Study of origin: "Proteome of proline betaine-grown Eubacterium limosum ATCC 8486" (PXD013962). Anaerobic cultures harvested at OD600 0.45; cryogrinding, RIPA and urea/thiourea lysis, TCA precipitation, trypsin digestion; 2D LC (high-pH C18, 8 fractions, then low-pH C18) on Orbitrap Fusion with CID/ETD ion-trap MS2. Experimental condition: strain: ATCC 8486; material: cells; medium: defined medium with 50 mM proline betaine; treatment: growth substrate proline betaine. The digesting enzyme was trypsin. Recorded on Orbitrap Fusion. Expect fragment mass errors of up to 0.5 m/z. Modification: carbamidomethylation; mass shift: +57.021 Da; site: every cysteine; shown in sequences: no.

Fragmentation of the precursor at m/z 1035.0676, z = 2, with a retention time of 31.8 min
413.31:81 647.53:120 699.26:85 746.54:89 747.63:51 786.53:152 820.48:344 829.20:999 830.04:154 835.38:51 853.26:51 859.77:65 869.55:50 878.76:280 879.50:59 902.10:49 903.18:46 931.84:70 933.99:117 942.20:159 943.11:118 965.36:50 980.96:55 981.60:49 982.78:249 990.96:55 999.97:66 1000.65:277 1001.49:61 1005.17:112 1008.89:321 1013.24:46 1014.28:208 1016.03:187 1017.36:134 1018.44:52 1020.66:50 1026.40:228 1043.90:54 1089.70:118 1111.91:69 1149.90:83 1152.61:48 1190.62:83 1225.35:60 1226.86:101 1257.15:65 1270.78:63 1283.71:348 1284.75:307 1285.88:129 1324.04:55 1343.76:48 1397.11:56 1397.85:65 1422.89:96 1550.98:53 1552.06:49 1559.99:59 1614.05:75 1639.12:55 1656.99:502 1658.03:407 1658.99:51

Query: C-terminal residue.
It is lysine (K).

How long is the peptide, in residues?
It has 20 residues.

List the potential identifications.
LAEVPYIGHTEIVGALTGTK (99%)

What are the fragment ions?
413.31 b4, 647.53 y7, 699.26 y14++, 746.54 y8, 747.63 y8 M+1, 786.53 b7, 829.20 y16++, 859.77 y9, 869.55 y17-H2O++, 878.76 y17++, 1026.40 prec-H2O++, 1089.70 y11, 1226.86 y12, 1283.71 y13, 1284.75 y13 M+1, 1422.89 b13, 1550.98 b15, 1552.06 b15 M+1, 1559.99 y15, 1656.99 y16, 1658.03 y16 M+1

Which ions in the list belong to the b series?
b4, b7, b13 and b15.

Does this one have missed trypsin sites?
Count: 0.

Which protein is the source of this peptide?
4-hydroxythreonine-4-phosphate dehydrogenase PdxA (pdxA, A0AAC9QVE9), residues 130 to 149.